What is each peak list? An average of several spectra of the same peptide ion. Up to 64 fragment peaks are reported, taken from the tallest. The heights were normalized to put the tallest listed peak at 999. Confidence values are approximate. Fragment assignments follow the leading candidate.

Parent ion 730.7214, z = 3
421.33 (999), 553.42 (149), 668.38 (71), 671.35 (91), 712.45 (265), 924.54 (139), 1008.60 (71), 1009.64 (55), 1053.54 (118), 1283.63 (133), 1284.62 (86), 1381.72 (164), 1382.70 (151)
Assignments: 924.54 y8 | 1053.54 y9 | 1283.63 y11 | 553.42 b5 | 1008.60 b10 | 1381.72 b13 | 1009.64 b10 M+1 | 1284.62 y11 M+1
Leading candidate: RVTPVGTPVTEEDFL[+6.0201]QPGNK (90%)
Chemical formula: C90[13C]6H154N26O32 | Backbone bonds with an ion: 6 of 19 | Species: Escherichia coli | Order not fixed by the main ion series: R1-V5, G6-V9, F14-K20

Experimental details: The sample material stems from Escherichia coli. For these spectra the fragmentation method was HCD. Fragments were measured at unit resolution, so match them within 0.5 m/z.